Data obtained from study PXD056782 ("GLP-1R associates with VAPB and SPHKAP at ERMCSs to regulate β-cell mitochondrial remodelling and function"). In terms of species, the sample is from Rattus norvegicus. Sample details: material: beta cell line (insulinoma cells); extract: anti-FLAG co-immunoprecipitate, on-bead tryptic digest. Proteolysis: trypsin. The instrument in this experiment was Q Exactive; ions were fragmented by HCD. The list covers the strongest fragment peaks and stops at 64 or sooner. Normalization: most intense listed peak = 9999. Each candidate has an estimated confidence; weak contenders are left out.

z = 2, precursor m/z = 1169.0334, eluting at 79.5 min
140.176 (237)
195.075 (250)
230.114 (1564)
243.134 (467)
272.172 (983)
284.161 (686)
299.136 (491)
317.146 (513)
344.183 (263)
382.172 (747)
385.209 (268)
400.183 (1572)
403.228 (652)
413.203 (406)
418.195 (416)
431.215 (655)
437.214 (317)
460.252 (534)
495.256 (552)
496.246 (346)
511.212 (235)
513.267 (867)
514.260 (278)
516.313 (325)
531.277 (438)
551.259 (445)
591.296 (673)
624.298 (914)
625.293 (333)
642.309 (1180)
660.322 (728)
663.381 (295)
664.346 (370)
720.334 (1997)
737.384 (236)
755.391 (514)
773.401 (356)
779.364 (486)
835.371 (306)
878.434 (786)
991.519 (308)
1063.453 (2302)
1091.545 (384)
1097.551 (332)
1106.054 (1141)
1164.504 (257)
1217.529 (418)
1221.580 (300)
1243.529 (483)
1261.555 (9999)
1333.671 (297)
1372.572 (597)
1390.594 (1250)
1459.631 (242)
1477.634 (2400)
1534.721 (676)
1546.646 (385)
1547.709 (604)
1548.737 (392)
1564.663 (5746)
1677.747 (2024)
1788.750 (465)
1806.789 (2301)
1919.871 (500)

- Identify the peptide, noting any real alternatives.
  TQSTIEISSEPTPMDEMSTPR
Probability: 99%

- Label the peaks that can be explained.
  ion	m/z
y2	272.172
y4	460.252
y5	591.296
y6	720.334
y9	1063.453
y10	1164.504
y11	1261.555
y12	1390.594
y13	1477.634
y14	1564.663
y15	1677.747
y16	1806.789
y17	1919.871
b2	230.114
b3	317.146
b4	418.195
b5	531.277
b6	660.322
b7	773.401
y13-H2O	1459.631
y14-H2O	1546.646
b3-H2O	299.136
b4-H2O	400.183
b5-H2O	513.267
b6-H2O	642.309
b7-H2O	755.391
IE internal	243.134
TIE internal	344.183
STIE internal	431.215